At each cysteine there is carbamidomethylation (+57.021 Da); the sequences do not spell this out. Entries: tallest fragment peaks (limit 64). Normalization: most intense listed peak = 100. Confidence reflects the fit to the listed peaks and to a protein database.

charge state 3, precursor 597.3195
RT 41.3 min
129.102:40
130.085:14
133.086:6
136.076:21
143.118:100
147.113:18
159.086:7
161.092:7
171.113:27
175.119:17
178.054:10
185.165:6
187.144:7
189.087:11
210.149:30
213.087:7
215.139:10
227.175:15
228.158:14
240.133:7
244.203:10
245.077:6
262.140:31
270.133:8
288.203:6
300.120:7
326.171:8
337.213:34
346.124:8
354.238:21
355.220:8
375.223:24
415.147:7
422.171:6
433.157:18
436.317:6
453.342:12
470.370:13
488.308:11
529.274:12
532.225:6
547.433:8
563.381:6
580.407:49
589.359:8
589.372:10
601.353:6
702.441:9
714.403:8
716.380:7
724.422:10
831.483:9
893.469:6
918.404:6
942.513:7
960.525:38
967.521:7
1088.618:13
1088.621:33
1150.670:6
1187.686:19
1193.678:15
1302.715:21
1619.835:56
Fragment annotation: 147.113 [y1] | 262.140 [y2] | 375.223 [y3] | 488.308 [y4] | 589.359 [y5] | 702.441 [y6] | 831.483 [y7] | 960.525 [y8] | 1088.621 [y9] | 1187.686 [y10] | 1302.715 [y11] | 716.380 [y12 2+] | 1619.835 [y14] | 171.113 [b2] | 129.102 [y1-H2O] | 130.085 [y1-NH3] | 942.513 [y8-H2O] | 240.133 [b3-H2O] | 143.118 [a2] | 161.092 [internal-ST-CO] | 187.144 [internal-LT-CO] | 189.087 [internal-ST] | 215.139 [internal-LT] | 227.175 [internal-LL] | 245.077 [internal-ED] | 346.124 [internal-TED] | 433.157 [internal-STED]
Candidate peptides:
* AVSTEDVKEELTLLDK - 0.99
Elemental formula: C77H132N18O30 | Precursor mass error: +0.6 ppm | Explained intensity: 57% | Cleavages seen: 13 of 15 | Protein: Signal recognition particle subunit SRP68 (LOC112292791, A0A7I4F5L7) | Protein positions: 355-370 | Stretches of unproven order: A1-V2, S3-T4

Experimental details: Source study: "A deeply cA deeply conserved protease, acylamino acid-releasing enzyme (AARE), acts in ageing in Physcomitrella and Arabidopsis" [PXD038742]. Sample details: organism: Physcomitrella patens. For digestion, trypsin was used. Instrument used: Q Exactive.